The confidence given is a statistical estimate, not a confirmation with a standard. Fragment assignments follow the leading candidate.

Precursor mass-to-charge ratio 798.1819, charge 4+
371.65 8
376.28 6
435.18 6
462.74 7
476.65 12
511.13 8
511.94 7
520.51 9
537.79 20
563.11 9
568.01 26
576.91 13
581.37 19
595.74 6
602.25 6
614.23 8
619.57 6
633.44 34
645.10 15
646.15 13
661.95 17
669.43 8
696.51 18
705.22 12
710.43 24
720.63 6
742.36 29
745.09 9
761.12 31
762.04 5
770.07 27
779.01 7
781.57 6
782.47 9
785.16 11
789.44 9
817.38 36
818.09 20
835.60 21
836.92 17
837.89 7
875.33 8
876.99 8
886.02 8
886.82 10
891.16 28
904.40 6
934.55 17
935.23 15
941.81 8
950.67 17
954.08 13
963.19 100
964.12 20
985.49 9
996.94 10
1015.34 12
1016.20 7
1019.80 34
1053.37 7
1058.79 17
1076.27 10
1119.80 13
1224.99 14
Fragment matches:
376.28: y1 +K(+229.16)
537.79: y5^2
581.37: y6^2 +S
710.43: y8^2 +EE
761.12: y9^2 +T
891.16: y11^2 +FL
963.19: y13^2 +GS
1019.80: y14^2 +L
1076.27: y15^2 +L
1119.80: y16^2 +S
1224.99: y18^2 +PI
614.23: b3 +(+229.16)-C(+57.02)SH
742.36: b4 +Q
371.65: b4^2
476.65: b6^2 +PI
520.51: b7^2 +S
576.91: b8^2 +L
633.44: b9^2 +L
661.95: b10^2 +G
779.01: b12^2 +SF
835.60: b13^2 +L
886.02: b14^2 +T
950.67: b15^2 +E
1015.34: b16^2 +E
1058.79: b17^2 +S
696.51: b11-H2O^2
770.07: b12-H2O^2
876.99: b14-H2O^2
Potential peptides:
1. (+229.16)-C(+57.02)SHQPISLLGSFLTEESPDK(+229.16)EK(+229.16) [near certain]
PTMs: a TMT 6/10/11-plex tag on the N-terminus, carbamidomethylation on C1, a TMT 6/10/11-plex tag on K20 and a TMT 6/10/11-plex tag on K22
Share of listed intensity explained: 59%
Protein match: Rho guanine nucleotide exchange factor 35 (ARHGEF35, A5YM69)
Protein positions: 458-479
Species: Homo sapiens
Precursor neutral mass: 3188.698 Da

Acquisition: Source species: Homo sapiens. Experimental condition: fraction: 17. Peptides were produced with trypsin as the protease. Measured on Orbitrap Fusion Lumos (CID). Fragment m/z values are accurate only to about 0.5.